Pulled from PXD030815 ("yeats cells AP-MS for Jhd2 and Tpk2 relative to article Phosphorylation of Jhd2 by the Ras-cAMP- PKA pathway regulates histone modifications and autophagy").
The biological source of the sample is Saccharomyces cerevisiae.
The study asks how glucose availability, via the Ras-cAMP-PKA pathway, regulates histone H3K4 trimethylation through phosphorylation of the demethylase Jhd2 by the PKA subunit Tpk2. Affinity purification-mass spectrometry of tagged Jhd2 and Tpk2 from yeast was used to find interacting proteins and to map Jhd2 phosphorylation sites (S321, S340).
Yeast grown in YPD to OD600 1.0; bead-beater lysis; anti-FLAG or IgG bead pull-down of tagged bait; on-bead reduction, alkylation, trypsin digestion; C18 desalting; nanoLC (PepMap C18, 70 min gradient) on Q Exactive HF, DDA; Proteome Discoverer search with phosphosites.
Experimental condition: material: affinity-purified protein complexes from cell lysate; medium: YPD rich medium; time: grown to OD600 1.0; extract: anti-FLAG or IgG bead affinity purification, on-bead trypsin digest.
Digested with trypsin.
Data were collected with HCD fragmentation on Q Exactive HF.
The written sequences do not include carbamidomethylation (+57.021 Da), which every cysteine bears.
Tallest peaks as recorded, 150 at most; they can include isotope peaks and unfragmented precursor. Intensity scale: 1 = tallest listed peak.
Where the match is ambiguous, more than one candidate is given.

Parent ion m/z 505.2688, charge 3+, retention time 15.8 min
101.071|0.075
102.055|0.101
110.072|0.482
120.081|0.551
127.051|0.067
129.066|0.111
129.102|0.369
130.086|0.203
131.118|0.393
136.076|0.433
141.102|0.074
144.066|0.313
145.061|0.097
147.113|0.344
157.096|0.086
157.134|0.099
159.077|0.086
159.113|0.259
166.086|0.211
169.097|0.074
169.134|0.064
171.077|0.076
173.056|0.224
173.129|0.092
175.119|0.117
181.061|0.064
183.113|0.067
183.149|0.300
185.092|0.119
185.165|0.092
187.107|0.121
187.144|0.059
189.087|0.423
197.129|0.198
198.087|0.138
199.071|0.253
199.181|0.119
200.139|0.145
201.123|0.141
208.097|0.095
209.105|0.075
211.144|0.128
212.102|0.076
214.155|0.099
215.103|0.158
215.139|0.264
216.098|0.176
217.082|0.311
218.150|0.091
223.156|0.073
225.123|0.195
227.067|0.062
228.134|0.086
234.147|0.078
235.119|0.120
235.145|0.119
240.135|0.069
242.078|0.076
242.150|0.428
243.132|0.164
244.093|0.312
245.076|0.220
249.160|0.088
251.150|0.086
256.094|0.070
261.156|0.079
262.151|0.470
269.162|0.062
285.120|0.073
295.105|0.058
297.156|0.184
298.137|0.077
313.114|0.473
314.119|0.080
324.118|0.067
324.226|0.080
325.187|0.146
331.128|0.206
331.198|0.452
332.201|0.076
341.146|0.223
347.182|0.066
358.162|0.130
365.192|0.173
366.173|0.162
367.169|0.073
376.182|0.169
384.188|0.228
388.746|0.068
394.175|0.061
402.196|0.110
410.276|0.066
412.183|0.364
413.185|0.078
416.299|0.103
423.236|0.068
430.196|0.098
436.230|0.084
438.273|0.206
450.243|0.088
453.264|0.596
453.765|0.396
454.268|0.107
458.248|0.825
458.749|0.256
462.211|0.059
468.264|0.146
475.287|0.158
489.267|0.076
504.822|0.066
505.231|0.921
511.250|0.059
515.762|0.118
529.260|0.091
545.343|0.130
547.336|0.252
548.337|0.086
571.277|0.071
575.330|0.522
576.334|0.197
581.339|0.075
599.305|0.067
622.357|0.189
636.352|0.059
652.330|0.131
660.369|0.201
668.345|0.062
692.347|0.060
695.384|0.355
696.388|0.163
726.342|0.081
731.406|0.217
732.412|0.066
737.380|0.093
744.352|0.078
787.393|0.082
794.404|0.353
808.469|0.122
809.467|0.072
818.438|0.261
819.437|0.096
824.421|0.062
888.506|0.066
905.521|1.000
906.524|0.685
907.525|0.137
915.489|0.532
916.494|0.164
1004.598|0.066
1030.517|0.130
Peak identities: 147.113 is y(1), 416.299 is y(3), 545.343 is y(4), 660.369 is y(5), 731.406 is y(6), 818.438 is y(7), 915.489 is y(8), 458.248 is y(8)++, 1030.517 is y(9), 515.762 is y(9)++, 242.150 is b(2), 599.305 is b(5), 129.102 is y(1)-H2O, 130.086 is y(1)-NH3, 200.139 is y(3)-NH3++, 571.277 is y(10)-H2O++, 692.347 is y(12)-NH3++, 225.123 is b(2)-NH3, 214.155 is a(2), 101.071 is Imm-Q, 102.055 is Imm-E, 458.749 is y(8)++ iso1, 732.412 is y(6) iso1, 819.437 is y(7) iso1, 916.494 is y(8) iso1
Peptide: LQIEDPSADELRK
Posterior probability: 99%
Modified residues: none
Molecular formula: C64H108N18O24
Calculated monoisotopic mass: 1512.7784 Da
Backbone bonds with an ion: 9 of 12
Observed mass: 1512.785 Da